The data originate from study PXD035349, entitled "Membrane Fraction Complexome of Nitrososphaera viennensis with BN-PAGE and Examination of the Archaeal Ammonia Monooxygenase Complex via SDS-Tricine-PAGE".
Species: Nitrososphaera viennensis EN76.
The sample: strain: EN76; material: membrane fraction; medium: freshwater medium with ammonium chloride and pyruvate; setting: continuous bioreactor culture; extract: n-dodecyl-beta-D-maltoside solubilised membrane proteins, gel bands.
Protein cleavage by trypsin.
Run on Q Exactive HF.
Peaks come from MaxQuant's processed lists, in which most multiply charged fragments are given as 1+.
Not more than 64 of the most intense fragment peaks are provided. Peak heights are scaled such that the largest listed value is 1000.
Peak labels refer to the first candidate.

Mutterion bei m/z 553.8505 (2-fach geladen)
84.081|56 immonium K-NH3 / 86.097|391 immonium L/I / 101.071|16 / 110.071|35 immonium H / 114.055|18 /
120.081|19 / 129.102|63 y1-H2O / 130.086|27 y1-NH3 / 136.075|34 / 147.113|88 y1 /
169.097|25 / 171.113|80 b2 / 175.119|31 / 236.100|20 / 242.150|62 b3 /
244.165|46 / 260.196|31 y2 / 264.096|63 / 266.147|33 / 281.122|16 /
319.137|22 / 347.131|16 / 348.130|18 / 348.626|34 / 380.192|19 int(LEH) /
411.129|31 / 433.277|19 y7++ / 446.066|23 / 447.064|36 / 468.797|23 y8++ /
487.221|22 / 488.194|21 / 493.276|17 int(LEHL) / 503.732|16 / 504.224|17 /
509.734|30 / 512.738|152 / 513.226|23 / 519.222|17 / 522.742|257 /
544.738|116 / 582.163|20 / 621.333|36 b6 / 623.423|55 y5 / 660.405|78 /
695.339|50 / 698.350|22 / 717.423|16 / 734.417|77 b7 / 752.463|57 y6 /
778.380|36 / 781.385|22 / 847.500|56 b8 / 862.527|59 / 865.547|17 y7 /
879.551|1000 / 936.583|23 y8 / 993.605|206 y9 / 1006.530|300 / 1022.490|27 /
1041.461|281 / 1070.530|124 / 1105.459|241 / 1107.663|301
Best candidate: IGALEHLLLK
P(correct): 99%
Modified residues: none
Formula: C52H91N13O13
Theoretical neutral mass: 1105.6859 Da
Taxon: Nitrososphaera viennensis
Measured neutral mass: 1105.686 Da